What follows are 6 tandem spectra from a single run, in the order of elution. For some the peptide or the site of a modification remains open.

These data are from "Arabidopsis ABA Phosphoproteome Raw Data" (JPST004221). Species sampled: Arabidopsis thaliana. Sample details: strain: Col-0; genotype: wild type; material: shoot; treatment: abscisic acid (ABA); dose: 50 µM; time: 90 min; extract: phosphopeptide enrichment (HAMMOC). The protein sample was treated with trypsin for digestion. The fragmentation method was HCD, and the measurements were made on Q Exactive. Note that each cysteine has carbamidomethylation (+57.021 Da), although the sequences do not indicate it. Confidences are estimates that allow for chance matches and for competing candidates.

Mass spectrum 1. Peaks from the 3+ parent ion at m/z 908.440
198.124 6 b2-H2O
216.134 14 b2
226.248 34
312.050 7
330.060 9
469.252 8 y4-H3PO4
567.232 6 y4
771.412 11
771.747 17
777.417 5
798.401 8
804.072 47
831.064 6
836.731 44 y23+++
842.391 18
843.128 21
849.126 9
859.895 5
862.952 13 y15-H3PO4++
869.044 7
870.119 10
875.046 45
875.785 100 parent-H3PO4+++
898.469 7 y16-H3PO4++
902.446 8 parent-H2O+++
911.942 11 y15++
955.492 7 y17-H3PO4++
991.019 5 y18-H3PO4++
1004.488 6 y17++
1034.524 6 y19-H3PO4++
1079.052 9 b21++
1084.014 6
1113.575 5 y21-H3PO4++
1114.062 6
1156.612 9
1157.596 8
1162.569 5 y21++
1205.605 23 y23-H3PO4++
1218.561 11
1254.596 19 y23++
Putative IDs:
1) SKPSSASANAPPTLRPAS(+79.97)TRVPS(+79.97)QR	low
2) SKPSSASANAPPT(+79.97)LRPASTRVPS(+79.97)QR	very low
3) SKPSSASANAPPTLRPAST(+79.97)RVPS(+79.97)QR	very low
Too few site-determining ions to place the modification firmly.
Precursor neutral mass: 2722.298 Da

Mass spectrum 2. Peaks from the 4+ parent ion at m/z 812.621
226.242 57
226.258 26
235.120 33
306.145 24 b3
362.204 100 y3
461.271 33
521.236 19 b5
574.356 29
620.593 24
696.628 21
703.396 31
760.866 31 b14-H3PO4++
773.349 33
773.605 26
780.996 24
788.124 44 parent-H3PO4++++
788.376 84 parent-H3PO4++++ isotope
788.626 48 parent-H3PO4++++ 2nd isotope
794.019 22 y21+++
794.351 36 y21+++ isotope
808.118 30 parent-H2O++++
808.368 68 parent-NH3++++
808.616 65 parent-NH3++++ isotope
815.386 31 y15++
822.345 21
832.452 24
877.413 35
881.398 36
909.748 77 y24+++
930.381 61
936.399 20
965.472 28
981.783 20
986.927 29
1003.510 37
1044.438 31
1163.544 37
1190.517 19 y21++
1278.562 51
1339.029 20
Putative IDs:
1) TGFSQPHLPNSERS(+79.97)PSQNTHFEANAASQK	moderate
2) TGFSQPHLPNS(+79.97)ERSPSQNTHFEANAASQK	very low
Too few site-determining ions to place the modification firmly.
Precursor neutral mass: 3246.455 Da

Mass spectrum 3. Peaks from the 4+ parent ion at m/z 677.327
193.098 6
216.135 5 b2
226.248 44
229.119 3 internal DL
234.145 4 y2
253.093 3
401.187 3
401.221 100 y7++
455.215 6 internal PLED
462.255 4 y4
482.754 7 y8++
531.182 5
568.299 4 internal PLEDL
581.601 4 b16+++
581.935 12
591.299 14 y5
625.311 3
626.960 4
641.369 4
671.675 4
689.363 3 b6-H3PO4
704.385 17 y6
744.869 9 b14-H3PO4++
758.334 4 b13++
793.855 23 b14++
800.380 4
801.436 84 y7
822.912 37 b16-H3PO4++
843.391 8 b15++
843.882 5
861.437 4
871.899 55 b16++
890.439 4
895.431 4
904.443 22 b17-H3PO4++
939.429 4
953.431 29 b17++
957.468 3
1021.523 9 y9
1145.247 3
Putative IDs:
1) SKS(+79.97)EKFPPPHQDGAVGYPLEDLSK	moderate
2) S(+79.97)KSEKFPPPHQDGAVGYPLEDLSK	very low
Too few site-determining ions to place the modification firmly.
Precursor neutral mass: 2705.279 Da

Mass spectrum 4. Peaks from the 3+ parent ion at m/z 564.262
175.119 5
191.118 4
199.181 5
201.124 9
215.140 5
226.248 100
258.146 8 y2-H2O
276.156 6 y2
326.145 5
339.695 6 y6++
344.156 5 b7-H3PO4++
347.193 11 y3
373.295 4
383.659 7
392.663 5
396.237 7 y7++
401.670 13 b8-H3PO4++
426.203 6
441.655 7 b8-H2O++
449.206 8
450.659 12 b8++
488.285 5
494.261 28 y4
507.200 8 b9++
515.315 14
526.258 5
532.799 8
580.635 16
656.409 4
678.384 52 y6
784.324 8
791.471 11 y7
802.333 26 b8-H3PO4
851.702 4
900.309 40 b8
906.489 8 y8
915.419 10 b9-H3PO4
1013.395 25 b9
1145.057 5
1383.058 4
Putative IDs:
1) TGRSS(+79.97)ESDLLAFAEK	low
2) TGRS(+79.97)SESDLLAFAEK	very low
3) T(+79.97)GRSSESDLLAFAEK	very low
4) TGRSSES(+79.97)DLLAFAEK	very low
Too few site-determining ions to place the modification firmly.
Precursor neutral mass: 1689.764 Da

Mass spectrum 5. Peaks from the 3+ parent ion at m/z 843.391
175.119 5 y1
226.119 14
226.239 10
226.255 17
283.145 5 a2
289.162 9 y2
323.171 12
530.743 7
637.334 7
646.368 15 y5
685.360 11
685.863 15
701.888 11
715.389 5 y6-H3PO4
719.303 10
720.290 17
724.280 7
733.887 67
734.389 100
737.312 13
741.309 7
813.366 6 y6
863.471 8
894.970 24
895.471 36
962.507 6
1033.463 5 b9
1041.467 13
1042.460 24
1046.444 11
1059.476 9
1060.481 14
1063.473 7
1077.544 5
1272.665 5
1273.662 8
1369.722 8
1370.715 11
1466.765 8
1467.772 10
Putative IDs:
1) FYPQPSPDTPDVSGVQS(+79.97)PFINR	low
Precursor neutral mass: 2527.151 Da

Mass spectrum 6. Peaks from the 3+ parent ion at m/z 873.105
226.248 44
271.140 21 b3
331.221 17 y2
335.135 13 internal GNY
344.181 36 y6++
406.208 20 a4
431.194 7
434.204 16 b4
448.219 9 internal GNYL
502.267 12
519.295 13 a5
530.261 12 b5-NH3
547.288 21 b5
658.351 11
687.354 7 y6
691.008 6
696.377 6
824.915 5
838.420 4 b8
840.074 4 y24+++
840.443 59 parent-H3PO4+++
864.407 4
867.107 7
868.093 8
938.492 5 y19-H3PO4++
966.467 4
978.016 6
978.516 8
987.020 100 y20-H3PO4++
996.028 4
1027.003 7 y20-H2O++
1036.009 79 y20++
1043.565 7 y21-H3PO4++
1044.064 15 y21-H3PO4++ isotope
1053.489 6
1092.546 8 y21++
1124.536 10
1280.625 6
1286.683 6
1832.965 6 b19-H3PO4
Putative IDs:
1) VGNYLPGHLNLLASLSGGS(+79.97)PGSDRR	moderate
2) VGNYLPGHLNLLAS(+79.97)LSGGSPGSDRR	very low
3) VGNYLPGHLNLLASLS(+79.97)GGSPGSDRR	very low
Too few site-determining ions to place the modification firmly.
Precursor neutral mass: 2616.293 Da